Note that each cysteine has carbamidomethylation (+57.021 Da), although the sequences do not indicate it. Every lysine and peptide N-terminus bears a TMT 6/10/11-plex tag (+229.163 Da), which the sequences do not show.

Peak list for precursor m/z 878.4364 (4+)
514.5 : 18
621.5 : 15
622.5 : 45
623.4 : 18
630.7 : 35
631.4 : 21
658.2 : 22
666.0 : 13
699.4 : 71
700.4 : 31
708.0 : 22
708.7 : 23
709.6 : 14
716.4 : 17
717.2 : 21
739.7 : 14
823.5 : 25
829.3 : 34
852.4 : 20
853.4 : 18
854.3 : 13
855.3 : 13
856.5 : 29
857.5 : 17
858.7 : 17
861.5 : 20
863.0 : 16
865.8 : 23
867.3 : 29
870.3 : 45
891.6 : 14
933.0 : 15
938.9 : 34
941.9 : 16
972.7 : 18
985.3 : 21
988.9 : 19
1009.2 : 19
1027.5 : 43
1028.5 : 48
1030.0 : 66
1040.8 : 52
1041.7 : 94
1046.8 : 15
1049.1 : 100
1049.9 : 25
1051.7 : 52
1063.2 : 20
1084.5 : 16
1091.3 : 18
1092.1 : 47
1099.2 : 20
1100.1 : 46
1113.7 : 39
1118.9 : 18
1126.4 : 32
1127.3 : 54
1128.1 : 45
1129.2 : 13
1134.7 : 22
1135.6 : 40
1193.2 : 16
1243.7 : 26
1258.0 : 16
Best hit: TPIGTPAMNMATPTPGHIM[Oxidation]SMTPEQLQAWR
Estimated probability: 0.30
Not ruled out: TPIGTPAMNM[Oxidation]ATPTPGHIMSMTPEQLQAWR, 0.20; TPIGTPAM[Oxidation]NMATPTPGHIMSMTPEQLQAWR, 0.20; TPIGTPAMNMATPTPGHIMSM[Oxidation]TPEQLQAWR, 0.15
Positional isomers that this scan does not fully resolve.
Source protein: Splicing factor 3B subunit 1 (SF3B1, O75533) | Location: 358-387 | Precursor neutral mass: 3509.716 Da
Assignments, assuming the first: 699.4 is b5 | 700.4 is b5 iso1 | 867.3 is b7 | 1027.5 is y8 | 1028.5 is y28+++ | 1099.2 is y19++ | 1126.4 is b20++ | 1134.7 is y20++ | 1243.7 is b10

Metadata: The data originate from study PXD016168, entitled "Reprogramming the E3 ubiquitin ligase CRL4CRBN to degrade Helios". Sample: Homo sapiens. The sample: run type: fraction series; strain: Jurkat; material: cells; health: T-cell acute lymphoblastic leukemia cell line; time: 4 hours; tmt channels: vehicle (DMSO) x3, ALV1 1 µM, ALV2 1 µM; fraction: 1. Digestion was done with trypsin. Note that the data were acquired on Orbitrap Fusion Lumos with CID fragmentation. Fragment tolerance: 0.5 m/z.